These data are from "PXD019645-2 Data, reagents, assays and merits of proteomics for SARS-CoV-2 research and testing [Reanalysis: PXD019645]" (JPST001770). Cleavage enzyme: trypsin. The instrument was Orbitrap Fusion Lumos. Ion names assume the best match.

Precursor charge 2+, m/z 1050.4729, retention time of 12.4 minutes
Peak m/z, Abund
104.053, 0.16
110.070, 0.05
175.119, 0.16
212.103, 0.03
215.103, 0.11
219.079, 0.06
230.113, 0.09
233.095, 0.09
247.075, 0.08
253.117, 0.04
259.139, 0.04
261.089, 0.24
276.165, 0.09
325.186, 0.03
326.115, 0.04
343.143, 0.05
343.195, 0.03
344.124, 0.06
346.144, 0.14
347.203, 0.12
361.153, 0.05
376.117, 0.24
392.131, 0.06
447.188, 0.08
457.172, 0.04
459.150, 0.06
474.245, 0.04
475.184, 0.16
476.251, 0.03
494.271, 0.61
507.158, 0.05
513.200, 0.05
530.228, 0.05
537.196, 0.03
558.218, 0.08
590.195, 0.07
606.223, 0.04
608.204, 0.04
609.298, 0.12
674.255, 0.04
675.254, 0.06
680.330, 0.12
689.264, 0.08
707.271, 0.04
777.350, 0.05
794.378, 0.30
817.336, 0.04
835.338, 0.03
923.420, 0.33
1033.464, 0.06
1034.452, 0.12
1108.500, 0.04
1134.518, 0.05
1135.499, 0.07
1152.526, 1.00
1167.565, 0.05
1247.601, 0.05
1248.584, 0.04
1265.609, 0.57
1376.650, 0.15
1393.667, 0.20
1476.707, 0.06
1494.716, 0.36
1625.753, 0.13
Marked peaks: imm. M at 104.053; y1 at 175.119; internal TQ-H2O at 212.103; b2 at 215.103; internal DM-CO at 219.079; internal TQ at 230.113; internal MT at 233.095; internal DM at 247.075; y2-NH3 at 259.139; internal ME at 261.089; y2 at 276.165; internal TQL-H2O at 325.186; internal MTQ-H2O at 343.143; internal TQL at 343.195; b3 at 346.144; y3 at 347.203; internal MTQ at 361.153; internal DME at 376.117; internal MEM at 392.131; a4 at 447.188; b4-H2O at 457.172; b4 at 475.184; y4 at 494.271; internal DMEM at 507.158; b5 at 606.223; y5 at 609.298; y6 at 680.330; b6-H2O at 689.264; b6 at 707.271; y7-NH3 at 777.350; y7 at 794.378; b7 at 835.338; y8 at 923.420; y9-H2O at 1033.464; y9-NH3 at 1034.452; y10-H2O at 1134.518; y10-NH3 at 1135.499; y10 at 1152.526; y11-H2O at 1247.601; y11-NH3 at 1248.584; y11 at 1265.609; y12-NH3 at 1376.650; y12 at 1393.667; y13-H2O at 1476.707; y13 at 1494.716; y14 at 1625.753
Top hit: VDMEMTQLTQENADFATR, probability 0.99
Mods: none
Formula: C86H138N24O33S2
Error: +0.6 ppm
Measured neutral mass: 2098.931 Da
Order not shown by the fragments: V1-D2, T9-Q10